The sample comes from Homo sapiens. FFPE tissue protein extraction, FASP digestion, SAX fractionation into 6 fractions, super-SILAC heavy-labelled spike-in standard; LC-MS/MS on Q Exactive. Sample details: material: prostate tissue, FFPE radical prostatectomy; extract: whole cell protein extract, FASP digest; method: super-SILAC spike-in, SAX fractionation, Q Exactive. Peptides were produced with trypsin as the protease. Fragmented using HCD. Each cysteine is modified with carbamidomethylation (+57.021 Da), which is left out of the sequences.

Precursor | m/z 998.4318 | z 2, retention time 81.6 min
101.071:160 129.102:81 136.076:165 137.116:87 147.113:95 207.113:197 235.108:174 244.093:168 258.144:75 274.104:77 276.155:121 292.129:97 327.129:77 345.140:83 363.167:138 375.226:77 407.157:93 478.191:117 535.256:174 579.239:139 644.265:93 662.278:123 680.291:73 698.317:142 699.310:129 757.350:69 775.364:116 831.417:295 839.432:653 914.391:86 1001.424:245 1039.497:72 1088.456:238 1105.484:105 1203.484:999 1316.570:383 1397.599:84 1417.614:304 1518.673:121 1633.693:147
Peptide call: AYQDTTLN[+0.9840]SSSEYCVEK [firm, 99%]
PTMs: deamidation on N8; Molecular formula: C83H126N20O35S; Calculated mass: 1994.8415 Da; Error: +3.8 ppm; Explained intensity: 76%; From protein: Putative pre-mRNA-splicing factor ATP-dependent RNA helicase DHX32 (DHX32, Q7L7V1); Organism: Homo sapiens; Observed mass: 1994.849 Da; Order not shown by the fragments: A1-Y2, S11-E12
Peaks accounted for: 101.071 = imm Q | 129.102 = y1-H2O | 136.076 = imm Y | 147.113 = y1 | 207.113 = a2 | 235.108 = b2 | 244.093 = internal QD | 258.144 = y2-H2O | 276.155 = y2 | 292.129 = internal YQ | 327.129 = internal QDT-H2O | 345.140 = internal QDT | 363.167 = b3 | 375.226 = y3 | 407.157 = internal YQD | 478.191 = b4 | 535.256 = y4 | 579.239 = b5 | 662.278 = b6-H2O | 680.291 = b6 | 698.317 = y5 | 775.364 = b7-H2O | 914.391 = y7 | 1001.424 = y8 | 1088.456 = y9 | 1203.484 = y10 | 1316.570 = y11 | 1417.614 = y12 | 1518.673 = y13 | 1633.693 = y14